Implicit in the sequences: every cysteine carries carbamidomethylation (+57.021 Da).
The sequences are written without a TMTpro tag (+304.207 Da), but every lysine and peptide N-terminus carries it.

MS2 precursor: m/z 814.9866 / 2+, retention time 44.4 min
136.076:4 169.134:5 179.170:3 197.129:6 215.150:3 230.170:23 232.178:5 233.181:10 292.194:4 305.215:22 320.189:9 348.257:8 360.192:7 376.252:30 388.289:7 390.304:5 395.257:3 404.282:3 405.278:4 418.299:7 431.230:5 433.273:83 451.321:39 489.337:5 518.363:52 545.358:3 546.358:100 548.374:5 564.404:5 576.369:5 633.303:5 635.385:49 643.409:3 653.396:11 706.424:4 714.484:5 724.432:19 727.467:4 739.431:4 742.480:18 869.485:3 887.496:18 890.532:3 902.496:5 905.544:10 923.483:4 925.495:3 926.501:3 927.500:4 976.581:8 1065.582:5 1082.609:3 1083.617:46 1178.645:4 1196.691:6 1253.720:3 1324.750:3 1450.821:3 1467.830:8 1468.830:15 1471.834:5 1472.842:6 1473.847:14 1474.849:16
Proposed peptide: IASYYYLK, probability 0.90
Mods: only the fixed ones; Mass error: +7.1 ppm; Protein match: Activating signal cointegrator 1 complex subunit 3 (ASCC3, Q8N3C0); Location: 1818-1825; Taxon: Homo sapiens; Precursor neutral mass: 1627.959 Da
Matched peaks:
mz,ion
451.321,y1
564.404,y2
727.467,y3
890.532,y4
418.299,b1
489.337,b2
576.369,b3
739.431,b4
902.496,b5
1178.645,b7
390.304,a1
548.374,a3
136.076,Y immonium
305.215,whole tag

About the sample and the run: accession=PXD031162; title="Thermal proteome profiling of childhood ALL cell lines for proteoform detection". The biological material was derived from Homo sapiens. The sample was digested using trypsin. The fragmentation method was HCD, and the measurements were made on Q Exactive HF.